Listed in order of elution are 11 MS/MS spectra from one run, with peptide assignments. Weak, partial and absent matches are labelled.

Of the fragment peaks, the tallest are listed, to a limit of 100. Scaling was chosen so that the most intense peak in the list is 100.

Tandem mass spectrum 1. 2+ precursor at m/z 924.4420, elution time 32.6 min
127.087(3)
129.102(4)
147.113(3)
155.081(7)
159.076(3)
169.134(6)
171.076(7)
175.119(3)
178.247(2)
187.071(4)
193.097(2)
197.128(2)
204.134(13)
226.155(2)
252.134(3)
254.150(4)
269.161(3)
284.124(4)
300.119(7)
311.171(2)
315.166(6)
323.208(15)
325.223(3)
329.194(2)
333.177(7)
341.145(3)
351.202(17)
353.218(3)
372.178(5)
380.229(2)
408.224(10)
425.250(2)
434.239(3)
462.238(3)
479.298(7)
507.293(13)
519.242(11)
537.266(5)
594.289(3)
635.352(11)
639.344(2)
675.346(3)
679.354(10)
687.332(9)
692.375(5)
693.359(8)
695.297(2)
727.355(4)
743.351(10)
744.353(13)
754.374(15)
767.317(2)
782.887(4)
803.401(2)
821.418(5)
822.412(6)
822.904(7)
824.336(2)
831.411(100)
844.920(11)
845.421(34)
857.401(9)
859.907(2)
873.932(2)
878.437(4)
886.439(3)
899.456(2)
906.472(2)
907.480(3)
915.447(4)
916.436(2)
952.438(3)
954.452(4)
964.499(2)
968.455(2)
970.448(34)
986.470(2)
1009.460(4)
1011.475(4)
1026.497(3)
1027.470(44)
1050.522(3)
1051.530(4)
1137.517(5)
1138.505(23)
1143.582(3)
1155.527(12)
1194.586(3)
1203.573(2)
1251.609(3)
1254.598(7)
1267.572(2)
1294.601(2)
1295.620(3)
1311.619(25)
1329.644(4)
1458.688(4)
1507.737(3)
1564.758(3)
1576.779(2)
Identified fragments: 831.41 [y18^2] | 1027.47 [y11] | 970.45 [y10] | 1311.62 [y14] | 1138.51 [y12-NH3] | 351.20 [int PGPV] | 754.37 [y16^2] | 204.13 [y2] | 744.35 [y8] | 507.29 [int PGPVGV] | 1155.53 [y12] | 519.24 [y5] | 408.22 [int PGPVG] | 857.40 [y9] | 687.33 [y7] | 693.36 [b8] | 171.08 [int GP[Oxidation]] | 822.90 [y18-NH3^2] | 155.08 [int PG] | 333.18 [y3] | 1254.60 [y13] | 822.41 [y18-H2O^2] | 169.13 [int PV-CO] | 315.17 [y3-H2O] | 537.27 [b6] | 821.42 [b9] | 1137.52 [y12-H2O] | 878.44 [b10] | 782.89 [y17^2] | 1009.46 [y11-H2O] | 129.10 [y1-H2O] | 254.15 [int GPV] | 187.07 [b2] | 1329.64 [b15] | 284.12 [b3] | 159.08 [a2] | 952.44 [y10-H2O] | 675.35 [b8-H2O] | 127.09 [int PG-CO] | 147.11 [y1] | 1564.76 [y17] | 1507.74 [y16] | 252.13 [int PGP] | 353.22 [int PVGV] | 341.15 [b4] | 594.29 [b7] | 197.13 [int PV] | 803.40 [b9-H2O] | 311.17 [int GPVG] | 1294.60 [y14-NH3]
Peptide: GEPGPVGVQGP[Oxidation]P[Oxidation]GPAGEEGK
Certainty: fairly high
Also possible: none
Mods: oxidation on P11 and oxidation on P12

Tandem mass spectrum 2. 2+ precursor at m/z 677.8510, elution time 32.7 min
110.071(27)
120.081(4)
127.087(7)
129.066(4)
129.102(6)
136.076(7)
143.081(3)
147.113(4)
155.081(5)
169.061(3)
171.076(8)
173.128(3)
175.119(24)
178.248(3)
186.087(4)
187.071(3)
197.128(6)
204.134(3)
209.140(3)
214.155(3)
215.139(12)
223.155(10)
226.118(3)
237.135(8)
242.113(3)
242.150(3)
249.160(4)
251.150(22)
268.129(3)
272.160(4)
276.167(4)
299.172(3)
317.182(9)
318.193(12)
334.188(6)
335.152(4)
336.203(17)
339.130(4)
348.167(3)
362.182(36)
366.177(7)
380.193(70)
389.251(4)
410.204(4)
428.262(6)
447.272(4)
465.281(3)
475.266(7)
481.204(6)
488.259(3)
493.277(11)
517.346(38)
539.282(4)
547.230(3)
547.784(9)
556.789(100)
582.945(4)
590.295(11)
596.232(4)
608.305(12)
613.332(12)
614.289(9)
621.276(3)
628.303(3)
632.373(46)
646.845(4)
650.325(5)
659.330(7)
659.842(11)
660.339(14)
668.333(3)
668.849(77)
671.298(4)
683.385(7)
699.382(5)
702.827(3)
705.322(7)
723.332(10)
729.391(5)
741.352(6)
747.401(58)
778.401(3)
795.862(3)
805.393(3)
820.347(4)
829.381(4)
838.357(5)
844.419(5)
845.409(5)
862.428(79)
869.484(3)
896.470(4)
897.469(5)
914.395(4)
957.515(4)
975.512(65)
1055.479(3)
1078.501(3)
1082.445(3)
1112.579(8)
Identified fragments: 556.79 [y9^2] | 862.43 [y7] | 668.85 [p-H2O^2] | 380.19 [b3] | 975.51 [y8] | 747.40 [y6] | 632.37 [y5] | 517.35 [y4] | 362.18 [b3-H2O] | 110.07 [H immonium] | 175.12 [y1] | 251.15 [int LH] | 215.14 [a2] | 613.33 [y10^2] | 608.31 [b5] | 493.28 [b4] | 590.30 [b5-H2O] | 723.33 [b6] | 223.16 [int LH-CO] | 547.78 [y9-H2O^2] | 1112.58 [y9] | 366.18 [int HLD] | 705.32 [b6-H2O] | 475.27 [b4-H2O] | 481.20 [int HLDN[Deamidated]] | 838.36 [b7] | 844.42 [y7-H2O] | 729.39 [y6-H2O] | 820.35 [b7-H2O] | 276.17 [y2] | 389.25 [y3] | 465.28 [a4] | 488.26 [y8^2]
Peptide: ELHLDN[Deamidated]N[Deamidated]KLTR
Certainty: high
Also possible: none
Mods: deamidation on N6 and deamidation on N7

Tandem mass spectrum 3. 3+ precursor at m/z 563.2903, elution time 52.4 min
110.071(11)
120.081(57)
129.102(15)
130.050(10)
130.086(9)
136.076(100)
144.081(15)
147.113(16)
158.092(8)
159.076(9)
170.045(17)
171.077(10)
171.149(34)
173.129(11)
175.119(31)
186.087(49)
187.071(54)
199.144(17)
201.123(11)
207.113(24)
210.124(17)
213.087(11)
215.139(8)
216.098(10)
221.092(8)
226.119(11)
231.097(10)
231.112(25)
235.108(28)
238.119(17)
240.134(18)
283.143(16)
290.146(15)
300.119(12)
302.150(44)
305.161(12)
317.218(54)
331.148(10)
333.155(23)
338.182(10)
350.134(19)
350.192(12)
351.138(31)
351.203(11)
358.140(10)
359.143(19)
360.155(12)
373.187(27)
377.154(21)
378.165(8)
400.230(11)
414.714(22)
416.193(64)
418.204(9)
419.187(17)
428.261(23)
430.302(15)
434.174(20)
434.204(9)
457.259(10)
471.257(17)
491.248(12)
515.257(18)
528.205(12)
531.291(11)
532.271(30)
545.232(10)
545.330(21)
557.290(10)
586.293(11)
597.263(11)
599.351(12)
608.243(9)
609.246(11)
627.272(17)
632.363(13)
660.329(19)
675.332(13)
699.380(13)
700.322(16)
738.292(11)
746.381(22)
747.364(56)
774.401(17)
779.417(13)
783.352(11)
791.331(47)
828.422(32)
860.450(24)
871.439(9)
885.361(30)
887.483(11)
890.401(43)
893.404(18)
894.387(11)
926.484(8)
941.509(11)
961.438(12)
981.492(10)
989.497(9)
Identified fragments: 747.36 [y6] | 828.42 [b7] | 175.12 [y1] | 532.27 [y4] | 860.45 [y7] | 414.71 [b7^2] | 660.33 [y5] | 515.26 [b4] | 471.26 [b8^2] | 419.19 [y3] | 290.15 [y2] | 699.38 [b6] | 350.19 [b6^2] | 586.29 [b5] | 400.23 [b3] | 941.51 [b8] | 557.29 [p-H2O^3] | 989.50 [y8] | 158.09 [y1-NH3]
Peptide: KRDN[Deamidated]ALELSQLEN[Deamidated]R
Certainty: high
Also possible: none
Mods: deamidation on N4 and deamidation on N13

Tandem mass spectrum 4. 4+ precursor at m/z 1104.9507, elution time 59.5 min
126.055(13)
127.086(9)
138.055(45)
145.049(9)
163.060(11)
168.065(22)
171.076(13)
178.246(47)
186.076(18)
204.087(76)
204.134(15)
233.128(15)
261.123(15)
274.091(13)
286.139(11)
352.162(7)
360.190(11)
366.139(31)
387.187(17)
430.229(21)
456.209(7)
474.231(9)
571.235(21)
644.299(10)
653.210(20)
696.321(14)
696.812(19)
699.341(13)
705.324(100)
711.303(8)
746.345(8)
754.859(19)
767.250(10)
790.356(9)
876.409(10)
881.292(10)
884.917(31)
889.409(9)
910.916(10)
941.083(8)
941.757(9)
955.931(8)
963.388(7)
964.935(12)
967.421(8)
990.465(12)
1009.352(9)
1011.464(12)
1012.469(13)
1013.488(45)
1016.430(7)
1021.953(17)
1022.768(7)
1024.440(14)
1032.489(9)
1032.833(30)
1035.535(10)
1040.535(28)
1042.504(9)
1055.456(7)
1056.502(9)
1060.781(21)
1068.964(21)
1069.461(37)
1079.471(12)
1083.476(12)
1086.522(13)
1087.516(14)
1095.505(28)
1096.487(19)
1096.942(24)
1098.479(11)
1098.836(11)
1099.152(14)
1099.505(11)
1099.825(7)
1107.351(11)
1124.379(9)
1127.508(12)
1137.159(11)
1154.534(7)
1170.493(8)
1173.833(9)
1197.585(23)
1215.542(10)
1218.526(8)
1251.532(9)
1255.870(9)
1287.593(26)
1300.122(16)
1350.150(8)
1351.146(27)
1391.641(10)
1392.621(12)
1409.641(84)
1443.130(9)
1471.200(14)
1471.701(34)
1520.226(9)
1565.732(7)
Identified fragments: 705.32 [y13^2] | 1409.64 [y13] | 884.92 [y16^2] | 1060.78 [y28^3] | 430.23 [y4-NH3] | 653.21 [b6] | 754.86 [y14^2] | 696.81 [y13-NH3^2] | 1021.95 [y18^2] | 387.19 [b4] | 204.13 [y2] | 696.32 [y13-H2O^2] | 699.34 [y6] | 1127.51 [y10] | 1079.47 [y19^2] | 1392.62 [y13-NH3] | 964.94 [y17^2] | 286.14 [b3] | 1098.48 [y29^3] | 360.19 [int PYV] | 1107.35 [b10-NH3] | 876.41 [y16-NH3^2] | 767.25 [b7] | 881.29 [b8] | 1391.64 [y13-H2O] | 1009.35 [b9] | 474.23 [int YVPN] | 1124.38 [b10] | 955.93 [y17-H2O^2] | 941.08 [y25^3] | 746.35 [y14-NH3^2]
Peptide: IGDTC[Trioxidation]DNNQDIDEDGHQNNLDNC[Carbamidomethyl]PYVPNANQADHDKDGK
Certainty: low
Also possible: none

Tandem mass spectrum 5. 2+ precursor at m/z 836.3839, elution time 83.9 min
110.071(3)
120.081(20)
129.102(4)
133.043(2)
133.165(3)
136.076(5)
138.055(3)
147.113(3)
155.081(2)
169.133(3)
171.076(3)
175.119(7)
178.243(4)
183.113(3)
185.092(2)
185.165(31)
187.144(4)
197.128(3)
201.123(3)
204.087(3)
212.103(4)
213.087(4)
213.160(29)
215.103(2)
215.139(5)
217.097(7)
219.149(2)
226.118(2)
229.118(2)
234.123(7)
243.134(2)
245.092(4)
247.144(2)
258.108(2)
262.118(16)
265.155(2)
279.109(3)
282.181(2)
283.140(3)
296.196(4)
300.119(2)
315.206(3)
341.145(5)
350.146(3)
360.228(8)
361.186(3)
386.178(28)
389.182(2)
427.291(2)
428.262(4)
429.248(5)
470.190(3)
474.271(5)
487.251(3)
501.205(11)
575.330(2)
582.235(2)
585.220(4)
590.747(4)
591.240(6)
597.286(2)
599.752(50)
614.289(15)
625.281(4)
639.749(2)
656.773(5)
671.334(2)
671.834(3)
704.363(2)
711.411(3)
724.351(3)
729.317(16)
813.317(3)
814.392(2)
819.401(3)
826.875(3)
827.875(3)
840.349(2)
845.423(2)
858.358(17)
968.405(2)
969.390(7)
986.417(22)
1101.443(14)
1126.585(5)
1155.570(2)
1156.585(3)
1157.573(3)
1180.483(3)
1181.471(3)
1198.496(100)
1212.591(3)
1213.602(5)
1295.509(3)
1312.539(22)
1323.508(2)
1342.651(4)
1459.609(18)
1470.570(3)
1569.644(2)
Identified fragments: 1198.50 [y11] | 599.75 [y11^2] | 185.17 [a2] | 213.16 [b2] | 386.18 [y4] | 986.42 [y9] | 1312.54 [y12] | 120.08 [F immonium] | 1459.61 [y13] | 858.36 [y8] | 262.12 [int FN] | 729.32 [y7] | 614.29 [y6] | 1101.44 [y10] | 501.21 [y5] | 360.23 [b3] | 969.39 [y9-NH3] | 234.12 [int FN-CO] | 175.12 [y1] | 591.24 [y11-NH3^2] | 656.77 [y12^2] | 341.15 [int PDQ] | 474.27 [b4] | 213.09 [int PD] | 590.75 [y11-H2O^2] | 212.10 [int NP] | 827.88 [p-NH3^2] | 1181.47 [y11-NH3] | 1180.48 [y11-H2O] | 470.19 [int PDQE] | 1295.51 [y12-NH3] | 361.19 [int VFN] | 201.12 [int DL-CO] | 229.12 [int DL] | 185.09 [int PD-CO] | 968.41 [y9-H2O] | 258.11 [int QE] | 840.35 [y8-H2O] | 219.15 [int VF-CO] | 247.14 [int VF]
Peptide: LVFNPDQEDLDGD[Dehydrated]GR
Certainty: fairly high
Also possible: none
Mods: dehydration on D13

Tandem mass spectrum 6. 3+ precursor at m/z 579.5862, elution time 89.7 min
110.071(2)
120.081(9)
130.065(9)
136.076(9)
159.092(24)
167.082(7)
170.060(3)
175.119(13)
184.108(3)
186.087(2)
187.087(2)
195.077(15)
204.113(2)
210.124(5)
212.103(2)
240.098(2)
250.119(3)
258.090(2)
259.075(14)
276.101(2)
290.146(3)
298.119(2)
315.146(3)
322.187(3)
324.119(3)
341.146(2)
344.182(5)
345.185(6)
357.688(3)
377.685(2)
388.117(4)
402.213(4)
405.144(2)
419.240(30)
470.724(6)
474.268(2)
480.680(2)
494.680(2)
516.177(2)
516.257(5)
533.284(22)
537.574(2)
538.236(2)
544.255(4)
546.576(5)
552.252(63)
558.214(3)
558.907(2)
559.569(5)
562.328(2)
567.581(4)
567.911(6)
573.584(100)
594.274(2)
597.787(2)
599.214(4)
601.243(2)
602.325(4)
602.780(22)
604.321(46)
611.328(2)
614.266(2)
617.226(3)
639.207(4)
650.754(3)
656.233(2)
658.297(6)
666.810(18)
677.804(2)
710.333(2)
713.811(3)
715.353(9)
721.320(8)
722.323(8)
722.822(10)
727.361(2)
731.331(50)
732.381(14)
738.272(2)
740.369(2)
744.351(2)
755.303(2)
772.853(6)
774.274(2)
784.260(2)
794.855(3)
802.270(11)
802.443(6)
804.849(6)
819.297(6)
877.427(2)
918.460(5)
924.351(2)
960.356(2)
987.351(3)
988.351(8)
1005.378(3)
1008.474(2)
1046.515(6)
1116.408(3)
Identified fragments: no assignments
Peptide: none found

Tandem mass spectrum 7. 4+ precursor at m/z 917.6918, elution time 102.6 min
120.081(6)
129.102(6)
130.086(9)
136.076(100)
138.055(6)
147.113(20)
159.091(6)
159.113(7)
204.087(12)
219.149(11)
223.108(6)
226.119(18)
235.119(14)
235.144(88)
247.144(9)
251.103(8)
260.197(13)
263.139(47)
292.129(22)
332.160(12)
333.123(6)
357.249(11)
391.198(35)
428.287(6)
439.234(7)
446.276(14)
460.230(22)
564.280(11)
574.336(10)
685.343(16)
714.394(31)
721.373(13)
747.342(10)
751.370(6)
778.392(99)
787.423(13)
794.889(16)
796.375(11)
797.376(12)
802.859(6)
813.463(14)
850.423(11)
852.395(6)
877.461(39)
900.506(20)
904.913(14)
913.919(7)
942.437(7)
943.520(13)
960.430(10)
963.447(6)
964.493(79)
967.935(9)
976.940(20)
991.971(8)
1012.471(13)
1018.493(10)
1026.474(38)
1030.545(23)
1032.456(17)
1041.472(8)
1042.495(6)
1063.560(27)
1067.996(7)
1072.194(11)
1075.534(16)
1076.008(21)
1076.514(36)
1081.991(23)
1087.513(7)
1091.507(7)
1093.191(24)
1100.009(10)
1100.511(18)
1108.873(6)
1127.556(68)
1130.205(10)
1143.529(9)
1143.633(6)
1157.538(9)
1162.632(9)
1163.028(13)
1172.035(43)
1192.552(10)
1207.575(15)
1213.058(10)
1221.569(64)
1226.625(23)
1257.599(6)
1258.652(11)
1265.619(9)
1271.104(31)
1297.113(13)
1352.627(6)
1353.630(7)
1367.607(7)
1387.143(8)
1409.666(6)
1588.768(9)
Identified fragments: 136.08 [Y immonium] | 778.39 [y6] | 235.14 [a2] | 964.49 [y8] | 1127.56 [y9] | 1221.57 [b22^2] | 263.14 [b2] | 1172.04 [b21^2] | 877.46 [y7] | 391.20 [b3] | 1271.10 [b23^2] | 714.39 [y6-CH4SO] | 1063.56 [y9-CH4SO] | 1093.19 [y29^3] | 1226.63 [y10] | 292.13 [int YQ] | 460.23 [int PQPH] | 147.11 [y1] | 226.12 [int QP] | 1100.51 [b19^2 isotope] | 685.34 [int PQPHPQ] | 1075.53 [b9] | 235.12 [int PH] | 813.46 [y7-CH4SO] | 446.28 [y3] | 1297.11 [y23^2] | 721.37 [y5] | 260.20 [y2] | 1163.03 [b21-H2O^2] | 564.28 [y9^2] | 850.42 [b7] | 1213.06 [b22-NH3^2] | 1100.01 [b19^2] | 574.34 [y4] | 1162.63 [y10-CH4SO] | 130.09 [y1-NH3] | 1143.53 [b20^2] | 991.97 [b17^2] | 1387.14 [b25-H2O^2] | 251.10 [int YS] | 942.44 [b16^2] | 439.23 [y7^2] | 1042.50 [b18^2] | 223.11 [int YS-CO] | 333.12 [int GM[Oxidation]Q] | 159.09 [W immonium] | 1352.63 [b24^2] | 1409.67 [y25^2] | 129.10 [y1-H2O]
Peptide: VYQPQPHPQPPPYGHC[Carbamidomethyl]VTDSGVVYSVGM[Oxidation]QWLK
Certainty: high
Also possible: none
Mods: carbamidomethylation on C16 and oxidation on M28

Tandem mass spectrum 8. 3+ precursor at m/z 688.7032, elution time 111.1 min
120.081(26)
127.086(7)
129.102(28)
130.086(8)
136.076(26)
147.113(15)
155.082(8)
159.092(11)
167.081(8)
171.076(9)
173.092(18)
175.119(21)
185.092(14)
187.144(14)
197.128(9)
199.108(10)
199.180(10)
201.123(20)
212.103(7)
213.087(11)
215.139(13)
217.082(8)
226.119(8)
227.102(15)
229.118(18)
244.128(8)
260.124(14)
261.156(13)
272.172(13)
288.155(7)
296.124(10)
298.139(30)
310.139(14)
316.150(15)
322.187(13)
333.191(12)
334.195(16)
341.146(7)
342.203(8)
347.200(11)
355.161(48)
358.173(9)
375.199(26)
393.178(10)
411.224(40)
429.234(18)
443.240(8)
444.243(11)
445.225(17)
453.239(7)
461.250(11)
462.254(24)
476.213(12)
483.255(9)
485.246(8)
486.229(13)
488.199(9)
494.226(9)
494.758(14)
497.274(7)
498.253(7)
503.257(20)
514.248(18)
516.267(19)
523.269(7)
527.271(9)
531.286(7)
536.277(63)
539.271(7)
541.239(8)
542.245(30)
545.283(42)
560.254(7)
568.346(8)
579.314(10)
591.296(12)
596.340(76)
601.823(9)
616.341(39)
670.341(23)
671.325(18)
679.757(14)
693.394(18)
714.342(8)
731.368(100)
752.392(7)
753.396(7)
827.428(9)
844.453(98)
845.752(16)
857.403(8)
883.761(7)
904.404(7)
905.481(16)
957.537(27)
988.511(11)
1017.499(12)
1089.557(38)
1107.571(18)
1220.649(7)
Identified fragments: 731.37 [y6] | 844.45 [y7] | 596.34 [b5] | 545.28 [b10-H2O^2] | 616.34 [y5] | 1089.56 [b10-H2O] | 129.10 [y1-H2O] | 957.54 [y8] | 375.20 [y3] | 503.26 [y4] | 201.12 [int DL-CO] | 693.39 [b6] | 1107.57 [b10] | 229.12 [int DL] | 905.48 [b8] | 147.11 [y1] | 494.76 [b9-H2O^2] | 310.14 [int PPD] | 187.14 [int TL-CO] | 185.09 [int PD-CO] | 215.14 [int TL] | 486.23 [y4-NH3] | 261.16 [y2] | 347.20 [b6^2] | 988.51 [b9-H2O] | 213.09 [int PD] | 579.31 [b5-NH3] | 601.82 [b11-H2O^2] | 358.17 [y3-NH3] | 827.43 [y7-NH3] | 483.26 [b4] | 197.13 [int TL-H2O] | 568.35 [a5] | 714.34 [y6-NH3] | 217.08 [int DT] | 485.25 [y4-H2O] | 342.20 [int LLD] | 130.09 [y1-NH3] | 244.13 [y2-NH3] | 453.24 [b8^2] | 1220.65 [b11]
Peptide: [Carbamyl]-VPKDLPPDTTLLDLQNNK
Certainty: very low
Also possible: VPK[Carbamyl]DLPPDTTLLDLQNNK (very low)

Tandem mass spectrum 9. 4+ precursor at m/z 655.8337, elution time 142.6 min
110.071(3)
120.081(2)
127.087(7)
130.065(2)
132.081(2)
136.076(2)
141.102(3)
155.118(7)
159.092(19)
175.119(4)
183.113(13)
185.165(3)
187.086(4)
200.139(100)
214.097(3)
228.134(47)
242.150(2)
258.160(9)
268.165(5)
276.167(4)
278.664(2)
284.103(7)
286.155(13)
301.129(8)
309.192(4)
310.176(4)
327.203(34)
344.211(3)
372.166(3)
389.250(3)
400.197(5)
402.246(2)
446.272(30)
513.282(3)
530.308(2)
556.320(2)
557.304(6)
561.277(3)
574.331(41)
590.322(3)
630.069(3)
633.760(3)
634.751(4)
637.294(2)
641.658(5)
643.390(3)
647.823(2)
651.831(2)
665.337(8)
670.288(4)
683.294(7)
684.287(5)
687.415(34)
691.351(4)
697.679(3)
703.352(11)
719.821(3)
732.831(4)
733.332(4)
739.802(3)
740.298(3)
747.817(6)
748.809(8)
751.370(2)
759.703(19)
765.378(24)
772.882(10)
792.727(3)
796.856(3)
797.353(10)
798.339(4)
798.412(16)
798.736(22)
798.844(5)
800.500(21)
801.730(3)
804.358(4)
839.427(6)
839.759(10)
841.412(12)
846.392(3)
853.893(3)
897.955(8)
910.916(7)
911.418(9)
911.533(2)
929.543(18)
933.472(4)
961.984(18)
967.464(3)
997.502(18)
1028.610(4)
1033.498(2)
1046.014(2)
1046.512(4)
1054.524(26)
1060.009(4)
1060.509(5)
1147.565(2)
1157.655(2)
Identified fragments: 200.14 [a2] | 228.13 [b2] | 574.33 [y5] | 687.42 [y6] | 327.20 [b3] | 446.27 [y4] | 1054.52 [y19^2] | 765.38 [y20^3] | 800.50 [y7] | 159.09 [W immonium] | 997.50 [y18^2] | 961.98 [y17^2] | 929.54 [y8] | 286.16 [int VW] | 841.41 [y14^2] | 703.35 [y19^3] | 772.88 [y13^2] | 911.42 [b16^2 isotope] | 258.16 [int VW-CO] | 665.34 [y18^3] | 897.96 [y15^2] | 301.13 [int WN] | 910.92 [b16^2] | 557.30 [y5-NH3] | 641.66 [y17^3] | 400.20 [int VWN] | 691.35 [y12^2] | 310.18 [b3-NH3] | 175.12 [y1] | 1046.51 [y19-NH3^2 isotope] | 276.17 [y2] | 933.47 [y16^2] | 309.19 [b3-H2O] | 1028.61 [y9] | 796.86 [b14^2] | 513.28 [b4] | 967.46 [b17^2] | 846.39 [b15^2] | 389.25 [y3] | 372.17 [int WNA] | 561.28 [y14^3] | 344.21 [y6^2] | 590.32 [y10^2] | 110.07 [H immonium] | 278.66 [y5-H2O^2] | 1147.57 [y20^2] | 1046.01 [y19-NH3^2] | 242.15 [int IQ] | 136.08 [Y immonium] | 911.53 [y8-H2O] | 556.32 [y5-H2O]
Peptide: NLVWNAGALHYSDEVEIIQGLTR + a sodium ion in place of a proton (+21.982 Da) (site open)
Certainty: fairly high
Also possible: none

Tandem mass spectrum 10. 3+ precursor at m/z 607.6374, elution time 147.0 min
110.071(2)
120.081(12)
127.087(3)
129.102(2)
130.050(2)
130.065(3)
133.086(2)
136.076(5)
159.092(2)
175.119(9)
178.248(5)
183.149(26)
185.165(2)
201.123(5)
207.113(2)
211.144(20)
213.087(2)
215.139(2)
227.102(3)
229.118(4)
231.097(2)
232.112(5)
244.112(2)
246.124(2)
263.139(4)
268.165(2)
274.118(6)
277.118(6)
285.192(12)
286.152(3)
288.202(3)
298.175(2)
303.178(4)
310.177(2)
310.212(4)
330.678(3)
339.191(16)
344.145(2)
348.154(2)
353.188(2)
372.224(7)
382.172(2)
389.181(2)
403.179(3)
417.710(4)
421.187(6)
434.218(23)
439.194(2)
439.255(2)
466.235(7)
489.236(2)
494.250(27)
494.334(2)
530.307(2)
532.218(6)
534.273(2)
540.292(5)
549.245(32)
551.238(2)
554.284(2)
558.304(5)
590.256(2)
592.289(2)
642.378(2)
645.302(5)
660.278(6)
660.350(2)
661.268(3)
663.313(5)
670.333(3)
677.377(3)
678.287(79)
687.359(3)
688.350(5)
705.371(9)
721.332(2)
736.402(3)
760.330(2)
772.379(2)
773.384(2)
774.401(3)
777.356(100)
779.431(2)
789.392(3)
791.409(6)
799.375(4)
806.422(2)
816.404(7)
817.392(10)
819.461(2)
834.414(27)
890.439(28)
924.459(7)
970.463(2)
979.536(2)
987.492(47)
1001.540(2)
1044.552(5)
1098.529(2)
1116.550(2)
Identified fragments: 777.36 [y6] | 678.29 [y5] | 987.49 [y8] | 549.25 [y4] | 890.44 [y7] | 834.41 [b6] | 494.25 [y8^2] | 183.15 [int PL-CO] | 434.22 [y3] | 211.14 [int PL] | 120.08 [F immonium] | 285.19 [b2] | 817.39 [b6-NH3] | 705.37 [b5] | 175.12 [y1] | 816.40 [b6-H2O] | 372.22 [b3] | 466.24 [b7^2] | 277.12 [int FE] | 274.12 [int SW] | 421.19 [int SWF] | 532.22 [y4-NH3] | 660.28 [y5-H2O] | 201.12 [int VE-CO] | 1044.55 [b8] | 688.35 [b5-NH3] | 558.30 [b4] | 540.29 [b4-H2O] | 229.12 [int VE] | 417.71 [b6^2] | 310.21 [int PLV] | 303.18 [y2] | 286.15 [y2-NH3] | 677.38 [a5] | 687.36 [b5-H2O] | 403.18 [int SWF-H2O] | 227.10 [int EP] | 970.46 [y8-NH3] | 129.10 [a1] | 389.18 [y6^2] | 760.33 [y6-NH3] | 159.09 [W immonium] | 554.28 [int PLVED] | 806.42 [a6] | 530.31 [a4] | 268.17 [b2-NH3] | 344.15 [int VED] | 1098.53 [y9-H2O] | 353.19 [b5^2] | 439.26 [int EPLV] | 246.12 [int SW-CO]
Peptide: [Carbamyl]-LKSWFEPLVEDMQR
Certainty: low
Also possible: LK[Carbamyl]SWFEPLVEDMQR (very low)

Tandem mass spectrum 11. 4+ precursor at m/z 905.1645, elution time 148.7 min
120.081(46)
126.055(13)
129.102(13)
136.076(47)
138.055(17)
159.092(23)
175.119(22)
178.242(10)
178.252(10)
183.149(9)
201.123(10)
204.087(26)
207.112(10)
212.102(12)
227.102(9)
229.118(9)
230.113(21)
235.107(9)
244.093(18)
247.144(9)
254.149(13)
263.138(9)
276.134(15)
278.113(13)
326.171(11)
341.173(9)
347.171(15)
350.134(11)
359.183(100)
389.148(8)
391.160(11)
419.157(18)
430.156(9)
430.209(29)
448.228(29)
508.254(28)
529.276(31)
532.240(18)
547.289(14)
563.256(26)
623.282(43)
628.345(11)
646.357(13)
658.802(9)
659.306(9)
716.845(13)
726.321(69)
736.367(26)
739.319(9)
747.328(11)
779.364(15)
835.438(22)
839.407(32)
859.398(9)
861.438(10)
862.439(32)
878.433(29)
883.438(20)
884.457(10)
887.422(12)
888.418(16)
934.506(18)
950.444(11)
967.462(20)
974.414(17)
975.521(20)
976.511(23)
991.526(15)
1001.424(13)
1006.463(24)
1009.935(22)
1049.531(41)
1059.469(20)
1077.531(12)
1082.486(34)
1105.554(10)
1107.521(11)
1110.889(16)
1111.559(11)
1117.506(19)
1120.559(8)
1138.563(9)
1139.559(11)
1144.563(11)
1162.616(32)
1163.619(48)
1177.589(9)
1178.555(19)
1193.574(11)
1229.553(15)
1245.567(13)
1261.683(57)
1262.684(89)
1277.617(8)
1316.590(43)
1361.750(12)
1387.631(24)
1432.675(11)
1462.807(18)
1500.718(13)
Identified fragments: 359.18 [y2-H2O] | 726.32 [y5] | 136.08 [Y immonium] | 120.08 [F immonium] | 623.28 [b10^2] | 1316.59 [b11] | 1082.49 [y8] | 839.41 [y6] | 448.23 [y3] | 563.26 [y4] | 1387.63 [y11] | 1006.46 [y17-NH3^2] | 159.09 [W immonium] | 175.12 [y1] | 1009.94 [b17^2] | 967.46 [y7] | 1059.47 [b18^2] | 1117.51 [b9] | 974.41 [b16^2] | 1229.55 [y9] | 278.11 [b2] | 1001.42 [b17-NH3^2] | 1245.57 [b10] | 1500.72 [y12] | 391.16 [int FDQ] | 950.44 [y7-NH3] | 350.13 [int SFD] | 430.16 [int DQDA] | 659.31 [b11^2 isotope] | 658.80 [b11^2] | 389.15 [int C[Carbamidomethyl]LD]
Peptide: YNLNFHEAQQAC[Carbamidomethyl]LDQDAVIASFDQLYDAW[Oxidation]R
Certainty: medium
Also possible: none

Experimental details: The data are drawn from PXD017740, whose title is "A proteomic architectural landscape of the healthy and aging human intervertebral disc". This sample is of Homo sapiens origin. Recorded for this sample: material: intervertebral disc; extract: 4M guanidine hydrochloride extract, tryptic peptides; fraction: high pH reversed-phase fraction 2. Peptides were generated by digestion with trypsin. Spectra were acquired by HCD fragmentation; the instrument was Orbitrap Fusion Lumos.